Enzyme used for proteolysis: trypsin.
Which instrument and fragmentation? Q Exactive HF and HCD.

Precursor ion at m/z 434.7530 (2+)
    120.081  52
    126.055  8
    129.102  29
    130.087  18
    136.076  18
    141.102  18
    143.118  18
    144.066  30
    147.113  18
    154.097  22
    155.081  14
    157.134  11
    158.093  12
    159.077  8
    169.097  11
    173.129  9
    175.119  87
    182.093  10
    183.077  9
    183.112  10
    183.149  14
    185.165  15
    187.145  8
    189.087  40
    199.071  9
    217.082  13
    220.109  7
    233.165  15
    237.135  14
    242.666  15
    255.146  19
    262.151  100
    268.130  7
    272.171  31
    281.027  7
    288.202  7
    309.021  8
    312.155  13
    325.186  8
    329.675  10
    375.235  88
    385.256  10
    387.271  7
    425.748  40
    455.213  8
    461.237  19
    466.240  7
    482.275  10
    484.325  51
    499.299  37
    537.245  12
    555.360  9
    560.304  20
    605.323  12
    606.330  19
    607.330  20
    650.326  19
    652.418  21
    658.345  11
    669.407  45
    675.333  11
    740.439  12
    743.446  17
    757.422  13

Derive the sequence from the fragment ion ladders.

Taking the precursor at m/z 434.7530 with its charge of 2+, we get a neutral mass of 867.491 Da.

For the y series, read from the C-terminus and start from water plus a proton (19.018):
y1 175.119: +156.101 = R
y2 272.171: +97.052 = P
y3 385.256: +113.085 = L/I
y4 499.299: +114.043 = N
y6 669.407: +170.108 = a gap that may be A + V, or G + L/I (this step gives no order)
y7 740.439: +71.032 = A
How far from the last y ion to MH+? 128.06 = Q

Reading, N- to C-terminus: QA[170.108 Da]NLPR (unresolved stretches are given as masses). Leu and Ile weigh the same, so both are written L.

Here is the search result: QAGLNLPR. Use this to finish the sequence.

170.108 Da is GL, whose residues add up to 170.106.
Peptide mass: 867.493 Da (calculated).

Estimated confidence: 99%
Peaks accounted for:
175.119  y1
669.407  y6
425.748  precursor-H2O^2
499.299  y4
272.171  y2
255.146  y2-NH3
740.439  y7
158.093  y1-NH3
182.093  b2-H2O
385.256  y3
482.275  y4-NH3
183.077  b2-NH3
325.186  int(NLP)
466.240  b5-H2O